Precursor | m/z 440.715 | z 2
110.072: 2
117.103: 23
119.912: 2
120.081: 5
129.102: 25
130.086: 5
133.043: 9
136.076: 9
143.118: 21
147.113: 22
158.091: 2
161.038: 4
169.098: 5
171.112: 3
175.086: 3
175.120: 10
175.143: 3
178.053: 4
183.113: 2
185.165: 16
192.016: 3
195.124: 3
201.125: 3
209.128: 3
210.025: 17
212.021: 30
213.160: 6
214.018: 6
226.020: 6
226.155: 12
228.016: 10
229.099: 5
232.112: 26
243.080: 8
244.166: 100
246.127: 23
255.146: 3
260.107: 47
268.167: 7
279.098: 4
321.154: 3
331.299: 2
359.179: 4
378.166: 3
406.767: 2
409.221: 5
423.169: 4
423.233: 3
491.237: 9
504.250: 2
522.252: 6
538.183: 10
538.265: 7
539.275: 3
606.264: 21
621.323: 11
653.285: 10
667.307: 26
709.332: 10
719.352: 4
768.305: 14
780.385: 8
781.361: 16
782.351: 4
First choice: VC[Carbamidomethyl]VYDPK
Estimated confidence: firm
Mods: carbamidomethylation on C2; Molecular formula: C39H61N9O12S; Measured neutral mass: 879.415 Da
Marked peaks: 129.102 -> y1-H2O, 130.086 -> y1-NH3, 133.043 -> immonium C(cam), 136.076 -> immonium Y, 147.113 -> y1, 226.155 -> y2-H2O, 232.112 -> a2, 244.166 -> y2, 260.107 -> b2, 359.179 -> b3, 378.166 -> int(VYD), 423.169 -> int(C[Carbamidomethyl]VY), 504.250 -> y4-H2O, 522.252 -> y4, 621.323 -> y5, 781.361 -> y6

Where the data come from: Digested with trypsin. How were the spectra acquired? On Q Exactive, using HCD.